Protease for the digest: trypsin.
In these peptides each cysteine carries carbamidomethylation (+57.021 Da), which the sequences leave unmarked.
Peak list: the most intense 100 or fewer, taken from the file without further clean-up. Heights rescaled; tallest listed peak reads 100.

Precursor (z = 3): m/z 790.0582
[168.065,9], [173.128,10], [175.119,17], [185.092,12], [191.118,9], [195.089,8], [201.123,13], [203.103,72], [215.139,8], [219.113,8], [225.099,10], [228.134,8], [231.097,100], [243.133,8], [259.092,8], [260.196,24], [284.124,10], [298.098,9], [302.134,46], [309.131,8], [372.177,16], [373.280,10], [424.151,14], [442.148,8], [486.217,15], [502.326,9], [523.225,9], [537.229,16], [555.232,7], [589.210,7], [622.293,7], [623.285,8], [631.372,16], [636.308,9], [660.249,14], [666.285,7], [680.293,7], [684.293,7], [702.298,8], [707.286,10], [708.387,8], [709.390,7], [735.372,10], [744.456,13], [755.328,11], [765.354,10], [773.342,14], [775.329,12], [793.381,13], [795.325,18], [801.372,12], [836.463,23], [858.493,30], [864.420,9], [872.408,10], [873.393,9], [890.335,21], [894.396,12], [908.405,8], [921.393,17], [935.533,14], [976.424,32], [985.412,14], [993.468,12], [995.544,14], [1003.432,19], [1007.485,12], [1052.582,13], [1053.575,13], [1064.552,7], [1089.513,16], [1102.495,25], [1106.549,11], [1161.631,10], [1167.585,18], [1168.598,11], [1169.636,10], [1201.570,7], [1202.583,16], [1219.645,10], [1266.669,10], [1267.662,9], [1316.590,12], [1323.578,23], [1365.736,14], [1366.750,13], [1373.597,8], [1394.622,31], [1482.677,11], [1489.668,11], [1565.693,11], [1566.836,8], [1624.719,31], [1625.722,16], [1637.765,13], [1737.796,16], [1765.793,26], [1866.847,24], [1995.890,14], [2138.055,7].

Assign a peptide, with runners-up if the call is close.
  TEAFGCHSIVVDGHNIEELLK, 0.99

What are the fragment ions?
173.128 is int. SI-CO | 191.118 is int. AF-CO | 195.089 is int. GH | 201.123 is int. SI | 203.103 is a2 | 215.139 is int. IE-CO | 219.113 is int. AF | 225.099 is int. HS | 228.134 is int. NI | 231.097 is b2 | 243.133 is int. IE | 259.092 is int. EE | 260.196 is y2 | 284.124 is b3-H2O | 298.098 is int. CH | 302.134 is b3 | 309.131 is int. GHN | 372.177 is int. IEE | 373.280 is y3 | 442.148 is int. GCHS | 486.217 is int. NIEE | 502.326 is y4 | 631.372 is y5 | 744.456 is y6 | 858.493 is y7 | 890.335 is b8 | 985.412 is b9-H2O | 995.544 is y8 | 1003.432 is b9 | 1052.582 is y9 | 1102.495 is b10 | 1167.585 is y10 | 1168.598 is y10 isotope | 1201.570 is b11 | 1266.669 is y11 | 1267.662 is y11 isotope | 1316.590 is b12 | 1365.736 is y12 | 1366.750 is y12 isotope | 1373.597 is b13 | 1624.719 is b15 | 1625.722 is b15 isotope | 1737.796 is b16 | 1866.847 is b17 | 1995.890 is b18 | 2138.055 is y19

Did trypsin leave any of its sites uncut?
No, none.

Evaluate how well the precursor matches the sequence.
Calculated m/z 790.0582 implies an error of -0.1 ppm.

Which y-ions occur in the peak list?
y2, y3, y4, y5, y6, y7, y8, y9, y10, y11, y12 and y19.